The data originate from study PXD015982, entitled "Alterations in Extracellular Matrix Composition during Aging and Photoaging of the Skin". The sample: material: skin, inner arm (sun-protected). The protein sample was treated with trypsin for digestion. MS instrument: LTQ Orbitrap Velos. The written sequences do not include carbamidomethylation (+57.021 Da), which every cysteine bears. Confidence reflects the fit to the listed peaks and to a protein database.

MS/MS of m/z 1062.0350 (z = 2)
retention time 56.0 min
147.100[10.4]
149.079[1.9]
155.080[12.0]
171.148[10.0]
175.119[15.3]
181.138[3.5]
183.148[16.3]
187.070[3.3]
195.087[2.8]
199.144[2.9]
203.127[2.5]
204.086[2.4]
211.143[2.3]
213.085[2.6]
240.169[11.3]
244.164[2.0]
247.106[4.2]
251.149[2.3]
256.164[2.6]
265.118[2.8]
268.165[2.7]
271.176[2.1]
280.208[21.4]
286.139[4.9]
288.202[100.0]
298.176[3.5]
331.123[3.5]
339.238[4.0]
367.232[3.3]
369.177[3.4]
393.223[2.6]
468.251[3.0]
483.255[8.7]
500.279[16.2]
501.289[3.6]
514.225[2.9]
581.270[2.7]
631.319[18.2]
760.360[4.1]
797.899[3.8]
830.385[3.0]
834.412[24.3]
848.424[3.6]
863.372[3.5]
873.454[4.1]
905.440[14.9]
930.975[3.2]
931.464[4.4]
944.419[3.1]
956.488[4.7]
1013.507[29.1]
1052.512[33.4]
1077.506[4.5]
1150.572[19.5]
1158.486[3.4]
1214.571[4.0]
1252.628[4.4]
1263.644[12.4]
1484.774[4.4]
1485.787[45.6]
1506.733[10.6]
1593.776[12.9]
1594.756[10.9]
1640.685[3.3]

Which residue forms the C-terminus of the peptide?
Arginine (R)

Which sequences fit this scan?
1. VVGPISGADLHGM[Oxidation]LEMPDLR: 99%

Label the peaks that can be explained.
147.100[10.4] [unknown]
149.079[1.9] [unknown]
155.080[12.0] [unknown]
171.148[10.0] [a2]
175.119[15.3] [y1]
181.138[3.5] [unknown]
183.148[16.3] [unknown]
187.070[3.3] [unknown]
195.087[2.8] [unknown]
199.144[2.9] [b2]
203.127[2.5] [unknown]
204.086[2.4] [unknown]
211.143[2.3] [unknown]
213.085[2.6] [unknown]
240.169[11.3] [unknown]
244.164[2.0] [unknown]
247.106[4.2] [unknown]
251.149[2.3] [unknown]
256.164[2.6] [b3]
265.118[2.8] [unknown]
268.165[2.7] [internal-GPI]
271.176[2.1] [y2-NH3]
280.208[21.4] [unknown]
286.139[4.9] [unknown]
288.202[100.0] [y2]
298.176[3.5] [internal-PIS]
331.123[3.5] [internal-SGAD]
339.238[4.0] [unknown]
367.232[3.3] [internal-VGPI]
369.177[3.4] [unknown]
393.223[2.6] [unknown]
468.251[3.0] [unknown]
483.255[8.7] [y4-NH3]
500.279[16.2] [y4]
501.289[3.6] [unknown]
514.225[2.9] [unknown]
581.270[2.7] [unknown]
631.319[18.2] [y5]
760.360[4.1] [y6]
797.899[3.8] [unknown]
830.385[3.0] [unknown]
834.412[24.3] [unknown]
848.424[3.6] [unknown]
863.372[3.5] [unknown]
873.454[4.1] [y7]
905.440[14.9] [unknown]
930.975[3.2] [unknown]
931.464[4.4] [unknown]
944.419[3.1] [unknown]
956.488[4.7] [y8-CH4SO]
1013.507[29.1] [y9-CH4SO]
1052.512[33.4] [unknown]
1077.506[4.5] [y9]
1150.572[19.5] [y10-CH4SO]
1158.486[3.4] [unknown]
1214.571[4.0] [y10]
1252.628[4.4] [unknown]
1263.644[12.4] [y11-CH4SO]
1484.774[4.4] [unknown]
1485.787[45.6] [unknown]
1506.733[10.6] [y14-CH4SO]
1593.776[12.9] [y15-CH4SO]
1594.756[10.9] [unknown]
1640.685[3.3] [unknown]

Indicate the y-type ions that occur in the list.
y1, y2, y4, y5, y6, y7, y9 and y10.

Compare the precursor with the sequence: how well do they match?
The deviation from the calculated m/z of 1062.0348 is +0.2 ppm.

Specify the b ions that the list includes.
b2 and b3.